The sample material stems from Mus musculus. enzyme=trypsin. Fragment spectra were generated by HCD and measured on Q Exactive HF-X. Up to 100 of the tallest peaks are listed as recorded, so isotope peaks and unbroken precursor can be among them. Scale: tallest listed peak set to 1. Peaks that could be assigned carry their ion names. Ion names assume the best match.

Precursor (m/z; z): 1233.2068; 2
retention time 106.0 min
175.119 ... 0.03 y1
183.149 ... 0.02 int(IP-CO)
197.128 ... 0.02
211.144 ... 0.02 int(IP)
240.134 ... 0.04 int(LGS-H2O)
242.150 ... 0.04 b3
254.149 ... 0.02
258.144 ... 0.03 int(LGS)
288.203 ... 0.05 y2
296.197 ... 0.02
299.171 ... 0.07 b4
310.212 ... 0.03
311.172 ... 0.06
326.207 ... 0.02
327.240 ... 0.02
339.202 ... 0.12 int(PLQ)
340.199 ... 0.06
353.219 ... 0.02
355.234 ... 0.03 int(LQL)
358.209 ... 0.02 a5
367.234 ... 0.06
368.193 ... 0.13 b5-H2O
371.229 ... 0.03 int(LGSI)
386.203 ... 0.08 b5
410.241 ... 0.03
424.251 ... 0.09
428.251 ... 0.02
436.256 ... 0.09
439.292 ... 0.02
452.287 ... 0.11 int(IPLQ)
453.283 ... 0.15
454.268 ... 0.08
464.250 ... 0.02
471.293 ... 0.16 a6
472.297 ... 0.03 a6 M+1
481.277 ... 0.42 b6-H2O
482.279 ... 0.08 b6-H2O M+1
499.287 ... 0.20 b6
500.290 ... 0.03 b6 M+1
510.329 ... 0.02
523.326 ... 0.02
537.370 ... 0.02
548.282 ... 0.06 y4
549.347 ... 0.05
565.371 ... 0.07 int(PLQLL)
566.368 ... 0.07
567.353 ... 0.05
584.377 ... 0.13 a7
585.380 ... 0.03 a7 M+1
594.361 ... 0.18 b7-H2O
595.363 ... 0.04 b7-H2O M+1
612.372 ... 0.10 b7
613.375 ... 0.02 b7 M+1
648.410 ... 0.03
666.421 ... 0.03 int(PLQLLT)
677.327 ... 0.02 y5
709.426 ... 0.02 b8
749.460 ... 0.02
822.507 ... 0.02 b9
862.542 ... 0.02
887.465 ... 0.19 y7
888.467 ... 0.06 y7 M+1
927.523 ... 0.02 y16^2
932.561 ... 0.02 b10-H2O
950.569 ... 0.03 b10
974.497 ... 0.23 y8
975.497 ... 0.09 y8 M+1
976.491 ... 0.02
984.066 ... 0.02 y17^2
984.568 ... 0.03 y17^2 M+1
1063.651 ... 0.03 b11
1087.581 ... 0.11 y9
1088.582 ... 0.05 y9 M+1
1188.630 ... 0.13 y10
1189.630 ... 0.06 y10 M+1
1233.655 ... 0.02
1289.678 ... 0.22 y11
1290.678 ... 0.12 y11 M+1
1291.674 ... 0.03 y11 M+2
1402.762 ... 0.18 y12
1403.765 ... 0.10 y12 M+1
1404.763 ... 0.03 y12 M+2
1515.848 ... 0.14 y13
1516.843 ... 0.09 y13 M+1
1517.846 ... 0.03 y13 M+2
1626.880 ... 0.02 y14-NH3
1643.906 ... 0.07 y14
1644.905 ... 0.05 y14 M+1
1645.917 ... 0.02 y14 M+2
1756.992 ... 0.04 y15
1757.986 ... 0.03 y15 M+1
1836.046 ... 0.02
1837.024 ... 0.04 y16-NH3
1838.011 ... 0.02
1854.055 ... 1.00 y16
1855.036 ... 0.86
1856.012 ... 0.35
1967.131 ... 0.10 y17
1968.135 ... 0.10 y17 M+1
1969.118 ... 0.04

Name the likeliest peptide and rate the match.
AGLGSIIPLQLLTTLSPLEMELR
How sure: 0.99

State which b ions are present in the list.
b3, b4, b5, b6, b7, b8, b9, b10 and b11.

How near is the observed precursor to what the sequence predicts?
The deviation from the calculated m/z of 1233.2060 is +0.6 ppm.

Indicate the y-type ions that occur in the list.
y1, y2, y4, y5, y7, y8, y9, y10, y11, y12, y13, y14, y15, y16 and y17.